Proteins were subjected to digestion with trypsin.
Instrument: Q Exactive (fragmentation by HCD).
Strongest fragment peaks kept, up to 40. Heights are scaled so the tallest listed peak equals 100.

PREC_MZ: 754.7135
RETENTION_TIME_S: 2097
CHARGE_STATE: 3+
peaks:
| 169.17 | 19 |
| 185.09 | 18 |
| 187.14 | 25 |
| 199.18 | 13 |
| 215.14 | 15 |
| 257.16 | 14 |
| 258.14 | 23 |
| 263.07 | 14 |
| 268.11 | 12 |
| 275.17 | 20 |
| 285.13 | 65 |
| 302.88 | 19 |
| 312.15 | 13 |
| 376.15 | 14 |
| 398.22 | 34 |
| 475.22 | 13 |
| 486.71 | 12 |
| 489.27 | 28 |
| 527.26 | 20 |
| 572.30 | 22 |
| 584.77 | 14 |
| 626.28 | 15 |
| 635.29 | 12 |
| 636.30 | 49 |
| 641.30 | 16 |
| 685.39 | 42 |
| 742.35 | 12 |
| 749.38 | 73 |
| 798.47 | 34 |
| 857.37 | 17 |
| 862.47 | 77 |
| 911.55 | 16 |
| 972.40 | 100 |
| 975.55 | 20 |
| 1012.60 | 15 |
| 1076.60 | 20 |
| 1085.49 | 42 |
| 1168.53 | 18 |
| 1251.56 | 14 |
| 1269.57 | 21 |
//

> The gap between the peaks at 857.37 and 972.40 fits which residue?
That is a gap of 115.03, so it matches aspartate (D) (residue mass 115.03).

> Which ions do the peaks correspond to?
275.17: y2
489.27: y4
636.30: y5
749.38: y6
862.47: y7
975.55: y8
1076.60: y9
285.13: b2
398.22: b3
527.26: b4
641.30: b5
742.35: b6
857.37: b7
972.40: b8
486.71: b8²⁺
1085.49: b9
257.16: y2-H2O
258.14: y2-NH3
572.30: y5-CH4SO
685.39: y6-CH4SO
798.47: y7-CH4SO
911.55: y8-CH4SO
1012.60: y9-CH4SO
1168.53: b10-H2O
584.77: b10-H2O²⁺
1269.57: b11-H2O
635.29: b11-H2O²⁺
187.14: internal-LT-CO
215.14: internal-LT
263.07: internal-M[+15.9949]D
376.15: internal-IM[+15.9949]D
475.22: internal-IM[+15.9949]DV

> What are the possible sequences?
1. FHIENTDDLTTLIIM[+15.9949]DVQK, 99%